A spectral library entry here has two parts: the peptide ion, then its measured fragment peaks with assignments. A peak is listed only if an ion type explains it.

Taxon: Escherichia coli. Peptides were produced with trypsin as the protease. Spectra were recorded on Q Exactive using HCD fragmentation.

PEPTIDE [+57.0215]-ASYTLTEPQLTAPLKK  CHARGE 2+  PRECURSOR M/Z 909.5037
* [129.102,35] = y1-H2O
* [136.075,71] = immonium Y
* [141.102,7] = internal-AP-CO
* [147.112,11] = y1
* [169.097,8] = internal-AP
* [188.103,8] = a2
* [198.087,46] = b2-H2O
* [211.144,9] = internal-PL
* [215.139,9] = internal-TL
* [216.097,46] = b2
* [226.118,17] = internal-PQ
* [247.108,8] = internal-YT-H2O
* [265.118,13] = internal-YT
* [275.207,15] = y2
* [339.239,26] = internal-PLK
* [361.151,33] = b3-H2O
* [379.160,7] = b3
* [410.276,6] = internal-APLK
* [462.198,69] = b4-H2O
* [480.207,23] = b4
* [485.344,65] = y4
* [556.384,22] = y5
* [575.280,13] = b5-H2O
* [657.431,13] = y6
* [676.324,13] = b6-H2O
* [805.360,8] = b7-H2O
* [845.461,7] = y15++
* [977.613,7] = y9-H2O
* [995.624,100] = y9
* [1106.659,7] = y10-H2O
* [1124.660,22] = y10
* [1225.713,51] = y11
* [1338.816,25] = y12
* [1422.821,8] = y13-NH3
* [1439.839,23] = y13
* [1602.896,7] = y14
* [1603.908,11] = y14 iso1
Conf.: very likely